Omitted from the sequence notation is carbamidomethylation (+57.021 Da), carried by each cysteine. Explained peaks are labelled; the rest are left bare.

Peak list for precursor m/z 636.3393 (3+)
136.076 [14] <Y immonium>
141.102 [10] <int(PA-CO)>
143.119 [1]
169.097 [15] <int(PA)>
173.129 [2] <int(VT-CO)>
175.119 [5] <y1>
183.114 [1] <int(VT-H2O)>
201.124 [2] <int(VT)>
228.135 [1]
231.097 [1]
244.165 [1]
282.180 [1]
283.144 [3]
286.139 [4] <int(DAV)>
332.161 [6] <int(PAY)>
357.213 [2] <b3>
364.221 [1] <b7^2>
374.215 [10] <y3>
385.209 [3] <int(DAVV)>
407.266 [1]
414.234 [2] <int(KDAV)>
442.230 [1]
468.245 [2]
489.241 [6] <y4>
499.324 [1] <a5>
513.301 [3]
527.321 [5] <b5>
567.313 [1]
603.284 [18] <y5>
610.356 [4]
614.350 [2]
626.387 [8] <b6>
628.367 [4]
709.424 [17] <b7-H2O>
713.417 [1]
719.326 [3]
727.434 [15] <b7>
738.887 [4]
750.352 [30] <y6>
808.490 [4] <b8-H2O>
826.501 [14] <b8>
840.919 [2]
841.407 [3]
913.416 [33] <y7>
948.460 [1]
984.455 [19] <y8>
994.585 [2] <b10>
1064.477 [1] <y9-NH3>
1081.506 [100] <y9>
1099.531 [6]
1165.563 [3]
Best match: IKDAVVTVPAYFNDAQR
Estimated confidence: 0.99
Other contenders: none
Mods: none
Formula: C86H135N23O26
Error: +0.6 ppm
Explained intensity: 88%
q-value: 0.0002
Precursor neutral mass: 1905.996 Da

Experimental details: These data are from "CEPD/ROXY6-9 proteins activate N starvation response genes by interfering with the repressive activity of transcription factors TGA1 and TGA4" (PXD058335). Sample: Arabidopsis thaliana. Sample details: strain: Col-0; material: root; treatment: biotin 150 µM, 1 h; extract: streptavidin pull-down of biotinylated proteins. Digestion of the proteins employed trypsin. Run on Q Exactive HF. Fragments with a clear isotope pattern were recalculated as singly charged ions.